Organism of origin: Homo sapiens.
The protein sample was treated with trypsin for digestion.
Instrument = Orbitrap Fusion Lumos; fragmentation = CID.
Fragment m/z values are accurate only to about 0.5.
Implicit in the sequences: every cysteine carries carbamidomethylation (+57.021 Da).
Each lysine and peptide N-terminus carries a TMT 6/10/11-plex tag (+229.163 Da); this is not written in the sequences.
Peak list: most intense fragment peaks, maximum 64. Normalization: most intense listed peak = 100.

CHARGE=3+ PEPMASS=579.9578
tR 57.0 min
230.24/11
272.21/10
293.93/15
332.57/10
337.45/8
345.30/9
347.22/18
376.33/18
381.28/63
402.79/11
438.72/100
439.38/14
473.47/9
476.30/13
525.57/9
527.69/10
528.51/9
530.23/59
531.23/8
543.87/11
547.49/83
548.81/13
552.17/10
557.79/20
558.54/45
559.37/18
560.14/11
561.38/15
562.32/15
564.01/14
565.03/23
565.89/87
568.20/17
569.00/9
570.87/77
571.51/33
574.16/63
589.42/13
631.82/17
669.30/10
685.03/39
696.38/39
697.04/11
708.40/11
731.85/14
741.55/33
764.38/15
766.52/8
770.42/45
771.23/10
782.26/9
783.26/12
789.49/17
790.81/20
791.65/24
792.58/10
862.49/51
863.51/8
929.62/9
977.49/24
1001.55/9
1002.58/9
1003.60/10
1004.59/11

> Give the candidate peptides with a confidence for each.
  ERMDDSSVLEATR (99%)

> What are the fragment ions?
- b5²⁺, 438.72
- b4²⁺, 381.28
- precursor-H2O³⁺, 574.16
- y8, 862.49
- b10²⁺, 696.38
- y9, 977.49
- y3, 347.22
- b9²⁺, 631.82
- b11²⁺, 731.85
- y5, 589.42
- y4, 476.30
- y8 iso1, 863.51

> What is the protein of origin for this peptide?
Isoform 1 of PALM2-AKAP2 fusion protein (PALM2AKAP2, Q9Y2D5-3), residues 821 to 833 (other genes whose proteins hold it: 1).

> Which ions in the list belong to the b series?
b4, b5, b9, b10 and b11.

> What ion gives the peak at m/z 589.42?
At m/z 589.42: y5, corresponding to the last 5 residues (LEATR), charge 1+.